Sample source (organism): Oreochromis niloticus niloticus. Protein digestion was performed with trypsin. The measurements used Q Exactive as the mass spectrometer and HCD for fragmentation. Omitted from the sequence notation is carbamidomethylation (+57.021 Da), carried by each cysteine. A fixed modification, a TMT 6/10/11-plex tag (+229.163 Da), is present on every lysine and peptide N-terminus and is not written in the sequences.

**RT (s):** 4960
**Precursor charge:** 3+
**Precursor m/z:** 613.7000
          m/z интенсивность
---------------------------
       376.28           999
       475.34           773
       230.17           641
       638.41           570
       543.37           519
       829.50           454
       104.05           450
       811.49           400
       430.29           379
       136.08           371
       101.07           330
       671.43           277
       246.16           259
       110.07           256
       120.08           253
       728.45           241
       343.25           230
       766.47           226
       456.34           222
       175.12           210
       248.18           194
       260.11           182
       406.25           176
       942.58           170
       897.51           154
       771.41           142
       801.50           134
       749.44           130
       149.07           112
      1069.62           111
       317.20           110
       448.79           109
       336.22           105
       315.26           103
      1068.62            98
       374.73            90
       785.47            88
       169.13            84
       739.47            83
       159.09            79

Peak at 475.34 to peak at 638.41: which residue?
The observed gap, 163.07, agrees with the residue mass of tyrosine (Y), 163.06.

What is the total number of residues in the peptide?
A total of 12 residues.

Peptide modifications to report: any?
No reportable modification.

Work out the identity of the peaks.
376.28 (y1); 475.34 (y2); 638.41 (y3); 766.47 (y4); 897.51 (y5); 317.20 (b1); 430.29 (b2); 543.37 (b3); 671.43 (b4); 728.45 (b5); 829.50 (b6); 942.58 (b7); 749.44 (y4-NH3); 811.49 (b6-H2O); 801.50 (a6); 260.11 (int(MQ)); 101.07 (imm. Q); 104.05 (imm. M); 136.08 (imm. Y); 230.17 (whole tag)

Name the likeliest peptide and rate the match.
SLLQGTIMQYVK (confidence 0.99)

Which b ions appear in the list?
b1, b2, b3, b4, b5, b6 and b7.

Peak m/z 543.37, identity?
At m/z 543.37: b3, corresponding to the first 3 residues (SLL), charge 1+.